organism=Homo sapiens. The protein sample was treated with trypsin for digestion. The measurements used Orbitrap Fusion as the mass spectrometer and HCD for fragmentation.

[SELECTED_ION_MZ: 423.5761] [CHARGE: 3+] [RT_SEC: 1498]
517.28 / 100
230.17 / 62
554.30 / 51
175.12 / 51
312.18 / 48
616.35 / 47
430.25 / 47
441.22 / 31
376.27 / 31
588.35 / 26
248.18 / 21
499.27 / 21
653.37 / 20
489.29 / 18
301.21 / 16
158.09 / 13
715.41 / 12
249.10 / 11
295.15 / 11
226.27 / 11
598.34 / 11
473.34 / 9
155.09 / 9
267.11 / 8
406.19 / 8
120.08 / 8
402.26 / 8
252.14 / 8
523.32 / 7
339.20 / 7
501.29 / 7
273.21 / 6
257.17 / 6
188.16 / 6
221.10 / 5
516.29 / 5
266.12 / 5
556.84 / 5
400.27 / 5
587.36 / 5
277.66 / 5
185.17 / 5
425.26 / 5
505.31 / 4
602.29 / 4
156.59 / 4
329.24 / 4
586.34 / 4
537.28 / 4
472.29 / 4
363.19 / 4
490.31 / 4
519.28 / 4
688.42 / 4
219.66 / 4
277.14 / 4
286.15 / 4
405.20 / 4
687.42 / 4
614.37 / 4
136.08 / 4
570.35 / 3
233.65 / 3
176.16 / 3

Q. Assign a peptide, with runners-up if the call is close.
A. (+229.16)-AESVVLEHR, high

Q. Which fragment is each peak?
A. 175.12 -> y1 +R, 312.18 -> y2 +H, 156.59 -> y2²⁺, 441.22 -> y3 +E, 554.30 -> y4 +L, 277.66 -> y4²⁺, 653.37 -> y5 +V, 301.21 -> b1 +(+229.16)-A, 430.25 -> b2 +E, 517.28 -> b3 +S, 616.35 -> b4 +V, 715.41 -> b5 +V, 158.09 -> y1-NH3, 295.15 -> y2-NH3, 537.28 -> y4-NH3, 499.27 -> b3-H2O, 598.34 -> b4-H2O, 273.21 -> a1, 402.26 -> a2, 489.29 -> a3, 588.35 -> a4, 687.42 -> a5, 249.10 -> internal EH-H2O, 267.11 -> internal EH, 230.17 -> tag ion

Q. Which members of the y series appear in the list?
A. y1, y2, y3, y4 and y5.

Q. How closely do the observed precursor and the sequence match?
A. Referenced to the computed m/z of 423.5769, the error is -1.8 ppm.

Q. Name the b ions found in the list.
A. b1, b2, b3, b4 and b5.

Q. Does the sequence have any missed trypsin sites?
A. Missed sites: 0.